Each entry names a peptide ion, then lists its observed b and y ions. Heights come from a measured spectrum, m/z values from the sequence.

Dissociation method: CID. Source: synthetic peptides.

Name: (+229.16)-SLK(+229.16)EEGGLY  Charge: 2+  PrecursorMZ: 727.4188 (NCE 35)
> 317.202: 0.05 = b1
> 409.208: 0.01 = y4
> 430.286: 0.04 = b2
> 458.797: 0.28 = b4^2
> 523.318: 0.67 = b5^2
> 538.251: 0.02 = y5
> 551.829: 0.19 = b6^2
> 580.340: 1.00 = b7^2
> 636.882: 0.74 = b8^2
> 787.544: 0.04 = b3
> 916.587: 0.04 = b4
> 1024.551: 0.07 = y7
> 1045.629: 0.03 = b5
> 1102.651: 0.01 = b6
> 1137.635: 0.06 = y8
> 1159.672: 0.03 = b7

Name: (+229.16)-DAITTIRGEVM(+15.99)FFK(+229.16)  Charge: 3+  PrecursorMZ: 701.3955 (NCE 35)
> 345.197: 0.33 = b1
> 376.276: 0.33 = y1
> 523.344: 0.33 = y2
> 529.318: 0.33 = b3
> 593.835: 0.33 = b9^2
> 629.844: 1.00 = y8^2
> 670.413: 0.67 = y3
> 731.414: 0.67 = b5
> 787.434: 0.33 = y11^2
> 844.498: 0.33 = b6
> 879.495: 0.67 = y13^2

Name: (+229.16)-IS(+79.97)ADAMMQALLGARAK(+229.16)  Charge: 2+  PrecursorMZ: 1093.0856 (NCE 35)
> 343.254: 0.07 = b1
> 376.276: 0.13 = y1
> 447.313: 0.04 = y2
> 581.290: 0.01 = b3
> 603.414: 0.05 = y3
> 644.392: 0.04 = y10^2
> 674.451: 0.03 = y4
> 696.317: 0.06 = b4
> 709.912: 0.03 = y11^2
> 731.473: 0.16 = y5
> 745.431: 0.12 = y12^2
> 767.354: 0.09 = b5
> 802.944: 0.06 = y13^2
> 838.463: 0.08 = y14^2
> 844.557: 0.14 = y6
> 869.933: 0.06 = b14^2
> 898.394: 0.08 = b6
> 905.451: 0.23 = b15^2
> 921.962: 0.14 = y15^2
> 957.641: 1.00 = y7
> 1028.678: 0.41 = y8
> 1029.435: 0.40 = b7
> 1156.736: 0.07 = y9
> 1157.493: 0.05 = b8
> 1228.531: 0.04 = b9
> 1287.777: 0.10 = y10
> 1341.615: 0.04 = b10
> 1418.817: 0.05 = y11
> 1454.699: 0.05 = b11
> 1489.854: 0.26 = y12
> 1582.757: 0.03 = b13
> 1604.881: 0.04 = y13
> 1675.918: 0.06 = y14
> 1809.895: 0.03 = b15
> 1842.917: 0.03 = y15

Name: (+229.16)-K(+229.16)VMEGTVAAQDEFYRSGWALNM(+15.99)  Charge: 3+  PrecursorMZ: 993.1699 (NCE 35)
> 393.180: 0.14 = y3
> 409.272: 0.14 = b3^2
> 464.217: 0.10 = y4
> 473.793: 0.10 = b4^2
> 502.304: 0.05 = b5^2
> 552.828: 0.19 = b6^2
> 587.428: 0.14 = b1
> 602.362: 0.33 = b7^2
> 637.881: 0.48 = b8^2
> 650.297: 0.05 = y5
> 673.399: 0.33 = b9^2
> 707.318: 0.05 = y6
> 737.429: 0.19 = b10^2
> 794.350: 0.38 = y7
> 816.859: 0.10 = y13^2
> 817.537: 0.14 = b3
> 852.378: 0.05 = y14^2
> 859.463: 0.43 = b12^2
> 887.896: 0.14 = y15^2
> 932.998: 0.86 = b13^2
> 937.431: 0.10 = y16^2
> 946.580: 0.10 = b4
> 950.451: 0.33 = y8
> 1014.529: 0.24 = b14^2
> 1016.465: 0.05 = y18^2
> 1092.580: 0.52 = b15^2
> 1104.649: 0.10 = b6
> 1113.515: 0.14 = y9
> 1136.096: 0.24 = b16^2
> 1146.507: 0.05 = y20^2
> 1164.607: 0.38 = b17^2
> 1203.717: 0.10 = b7
> 1257.646: 0.90 = b18^2
> 1260.583: 0.14 = y10
> 1274.754: 0.10 = b8
> 1293.165: 0.95 = b19^2
> 1345.791: 0.10 = b9
> 1349.707: 1.00 = b20^2
> 1389.626: 0.10 = y11
> 1406.728: 0.24 = b21^2
> 1504.653: 0.05 = y12

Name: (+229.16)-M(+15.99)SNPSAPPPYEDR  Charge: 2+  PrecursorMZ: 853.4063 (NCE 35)
> 290.146: 0.15 = y2
> 377.206: 0.07 = b1
> 419.188: 0.02 = y3
> 464.238: 0.04 = b2
> 516.243: 0.04 = y9^2
> 564.770: 0.01 = y10^2
> 578.281: 0.29 = b3
> 582.252: 0.02 = y4
> 679.305: 0.09 = y5
> 762.365: 0.10 = b5
> 776.357: 0.14 = y6
> 833.402: 0.73 = b6
> 873.410: 1.00 = y7
> 930.455: 0.02 = b7
> 944.447: 0.10 = y8
> 1031.479: 0.02 = y9
> 1128.532: 0.34 = y10
> 1242.575: 0.05 = y11
> 1329.607: 0.05 = y12
> 1416.667: 0.02 = b11
> 1531.694: 0.04 = b12

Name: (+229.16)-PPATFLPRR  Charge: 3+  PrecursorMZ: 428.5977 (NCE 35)
> 175.119: 0.93 = y1
> 214.640: 0.33 = y3^2
> 271.182: 0.22 = y4^2
> 327.223: 0.07 = b1
> 331.220: 0.06 = y2
> 344.716: 0.22 = y5^2
> 395.240: 0.20 = y6^2
> 479.285: 0.27 = y8^2
> 495.313: 0.58 = b3
> 541.357: 0.41 = y4
> 555.337: 0.94 = b8^2
> 596.361: 0.89 = b4
> 688.425: 0.11 = y5
> 743.429: 1.00 = b5
> 789.473: 0.02 = y6
> 856.513: 0.20 = b6
> 860.510: 0.01 = y7
> 953.566: 0.01 = b7
> 957.563: 0.07 = y8

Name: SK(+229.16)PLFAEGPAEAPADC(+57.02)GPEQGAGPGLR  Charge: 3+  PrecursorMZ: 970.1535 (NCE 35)
> 401.755: 0.02 = b5^2
> 442.277: 0.09 = y4
> 445.297: 0.07 = b2
> 499.299: 0.25 = y5
> 501.795: 0.05 = b7^2
> 519.770: 0.02 = y11^2
> 530.305: 0.05 = b8^2
> 570.336: 0.07 = y6
> 578.832: 0.02 = b9^2
> 599.785: 0.05 = y12^2
> 614.350: 0.09 = b10^2
> 627.357: 0.23 = y7
> 655.434: 0.05 = b4
> 657.299: 0.02 = y13^2
> 678.872: 0.41 = b11^2
> 692.817: 0.02 = y14^2
> 714.390: 1.00 = b12^2
> 741.344: 0.82 = y15^2
> 755.416: 0.11 = y8
> 762.917: 0.02 = b13^2
> 776.862: 0.30 = y16^2
> 798.435: 0.11 = b14^2
> 802.502: 0.09 = b5
> 841.384: 0.07 = y17^2
> 855.949: 0.09 = b15^2
> 873.540: 0.09 = b6
> 876.902: 0.07 = y18^2
> 884.458: 0.14 = y9
> 925.429: 0.16 = y19^2
> 935.964: 0.55 = b16^2
> 953.939: 0.36 = y20^2
> 981.511: 0.11 = y10
> 1002.582: 0.18 = b7
> 1013.001: 0.05 = b18^2
> 1018.461: 0.05 = y21^2
> 1038.533: 0.20 = y11
> 1053.979: 0.07 = y22^2
> 1059.604: 0.18 = b8
> 1077.522: 0.05 = b19^2
> 1127.513: 0.05 = y23^2
> 1141.552: 0.27 = b20^2
> 1156.656: 0.02 = b9
> 1170.062: 0.05 = b21^2
> 1184.055: 0.05 = y24^2
> 1198.563: 0.14 = y12
> 1205.581: 0.48 = b22^2
> 1227.693: 0.07 = b10
> 1232.582: 0.09 = y25^2
> 1234.092: 0.11 = b23^2
> 1282.618: 0.02 = b24^2
> 1311.129: 0.05 = b25^2
> 1313.590: 0.11 = y13
> 1356.736: 0.16 = b11
> 1367.671: 0.20 = b26^2
> 1384.627: 0.02 = y14
> 1427.773: 0.27 = b12
> 1481.680: 0.64 = y15
> 1552.717: 0.16 = y16
> 1595.863: 0.02 = b14
> 1710.890: 0.02 = b15

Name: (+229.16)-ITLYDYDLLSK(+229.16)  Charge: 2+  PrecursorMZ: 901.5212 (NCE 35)
> 343.254: 0.25 = b1
> 376.276: 0.47 = y1
> 402.755: 0.02 = y5^2
> 444.302: 0.20 = b2
> 463.308: 0.26 = y2
> 484.287: 0.02 = y6^2
> 541.800: 0.03 = y7^2
> 557.386: 0.26 = b3
> 576.392: 0.16 = y3
> 623.332: 0.02 = y8^2
> 679.874: 0.02 = y9^2
> 689.476: 0.75 = y4
> 720.449: 0.21 = b4
> 730.398: 0.07 = y10^2
> 804.503: 0.24 = y5
> 835.476: 1.00 = b5
> 967.566: 0.80 = y6
> 998.540: 0.12 = b6
> 1082.593: 0.31 = y7
> 1113.567: 0.65 = b7
> 1226.651: 0.18 = b8
> 1245.656: 0.36 = y8
> 1339.735: 0.18 = b9
> 1358.740: 0.14 = y9
> 1426.767: 0.16 = b10
> 1459.788: 0.39 = y10

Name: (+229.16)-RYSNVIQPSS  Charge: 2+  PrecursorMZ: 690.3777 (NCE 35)
> 290.135: 0.18 = y3
> 386.271: 0.02 = b1
> 418.193: 0.02 = y4
> 425.243: 0.06 = b5^2
> 481.785: 0.18 = b6^2
> 531.277: 0.09 = y5
> 545.814: 1.00 = b7^2
> 549.335: 0.01 = b2
> 594.340: 0.06 = b8^2
> 630.346: 0.01 = y6
> 636.367: 0.02 = b3
> 637.856: 0.18 = b9^2
> 750.410: 0.03 = b4
> 849.478: 0.10 = b5
> 962.562: 0.29 = b6
> 1090.621: 0.63 = b7

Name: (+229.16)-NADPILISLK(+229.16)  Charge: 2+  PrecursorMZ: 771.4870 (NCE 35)
> 344.213: 0.05 = b1
> 376.276: 0.09 = y1
> 415.250: 0.06 = b2
> 458.326: 0.01 = y6^2
> 489.360: 0.04 = y2
> 530.277: 0.95 = b3
> 576.392: 0.20 = y3
> 627.330: 0.02 = b4
> 689.476: 0.11 = y4
> 740.414: 0.08 = b5
> 802.560: 0.06 = y5
> 853.498: 0.10 = b6
> 915.644: 0.01 = y6
> 966.582: 0.10 = b7
> 1012.697: 1.00 = y7
> 1053.614: 0.03 = b8
> 1127.724: 0.06 = y8
> 1166.698: 0.02 = b9
> 1198.761: 0.04 = y9

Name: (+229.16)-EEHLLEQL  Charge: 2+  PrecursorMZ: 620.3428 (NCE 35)
> 260.160: 0.04 = y2
> 359.213: 0.01 = b1
> 369.703: 0.07 = b4^2
> 389.203: 0.03 = y3
> 426.245: 0.09 = b5^2
> 488.255: 0.03 = b2
> 490.766: 0.29 = b6^2
> 502.287: 0.02 = y4
> 554.795: 1.00 = b7^2
> 625.314: 0.03 = b3
> 738.398: 0.13 = b4
> 851.482: 0.21 = b5
> 980.525: 0.18 = b6